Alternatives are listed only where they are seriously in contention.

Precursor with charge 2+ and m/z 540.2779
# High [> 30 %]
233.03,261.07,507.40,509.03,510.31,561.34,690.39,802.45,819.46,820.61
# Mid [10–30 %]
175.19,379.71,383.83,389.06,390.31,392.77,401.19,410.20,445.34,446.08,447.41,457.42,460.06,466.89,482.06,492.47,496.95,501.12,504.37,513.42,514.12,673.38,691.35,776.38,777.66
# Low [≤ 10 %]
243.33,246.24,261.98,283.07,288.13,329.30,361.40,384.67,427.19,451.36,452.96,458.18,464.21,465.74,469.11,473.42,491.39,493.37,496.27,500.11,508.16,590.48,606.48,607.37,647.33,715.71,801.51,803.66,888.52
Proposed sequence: FLEENTK(+43.01)R, fairly high
Modifications: carbamylation on K7
Error: +0.5 ppm
Bond coverage: 6 of 7
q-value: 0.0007
Measured neutral mass: 1078.541 Da
Residues whose order the peaks leave open: T6-K7
Peaks accounted for:
- 175.19: y1
- 261.07: b2
- 390.31: b3
- 410.20: y6^2
- 447.41: y3
- 466.89: y7^2
- 561.34: y4
- 673.38: y5-NH3
- 690.39: y5
- 691.35: y5 isotope
- 801.51: y6-H2O
- 802.45: y6-NH3
- 819.46: y6
- 820.61: y6 isotope
- 888.52: b7-NH3

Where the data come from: Organisms in this study: Triticum aestivum and [Pennisetum] glaucum subsp. monodii. Comparative physiological and proteomic study of drought stress responses in drought-tolerant and susceptible genotypes of pearl millet (843-22B, ICTP8203) and wheat (White Fife, TRI 5630). Roots, leaves and seeds were collected from well-watered control and drought-stressed plants with four biological replicates per condition to define stay-green and senescence proteome signatures. The sample: extract: total protein, SDS-PAGE pre-fractionated, in-gel tryptic digest. enzyme=trypsin. Note that the data were acquired on LTQ Orbitrap Elite with CID fragmentation. Fragment m/z values are accurate only to about 0.5.